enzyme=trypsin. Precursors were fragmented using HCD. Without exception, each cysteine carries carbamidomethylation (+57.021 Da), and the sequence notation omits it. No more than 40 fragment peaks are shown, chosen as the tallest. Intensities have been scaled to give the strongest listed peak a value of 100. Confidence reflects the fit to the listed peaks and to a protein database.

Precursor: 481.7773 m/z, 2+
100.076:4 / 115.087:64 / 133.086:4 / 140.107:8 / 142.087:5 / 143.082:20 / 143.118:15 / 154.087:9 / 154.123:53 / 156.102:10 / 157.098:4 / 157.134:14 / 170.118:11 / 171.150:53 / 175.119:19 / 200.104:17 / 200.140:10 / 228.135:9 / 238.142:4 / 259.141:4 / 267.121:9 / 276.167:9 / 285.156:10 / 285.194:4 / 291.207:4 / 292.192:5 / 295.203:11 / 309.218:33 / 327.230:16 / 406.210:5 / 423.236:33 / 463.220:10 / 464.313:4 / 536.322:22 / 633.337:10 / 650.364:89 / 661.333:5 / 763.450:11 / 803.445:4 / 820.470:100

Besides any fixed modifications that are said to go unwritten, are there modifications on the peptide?
Yes, this peptide carries carbamylation on the N-terminus.

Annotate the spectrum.
115.087 a1
143.082 b1
175.119 y1
200.104 b2
200.140 IN-CO internal
228.135 IN internal
259.141 y2-NH3
276.167 y2
285.156 GIN internal
285.194 a3
406.210 y3-NH3
423.236 y3
536.322 y4
633.337 y5-NH3
650.364 y5
763.450 y6
803.445 y7-NH3
820.470 y7

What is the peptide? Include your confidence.
[Carbamyl]-VGINIFTR
Estimated confidence: 85%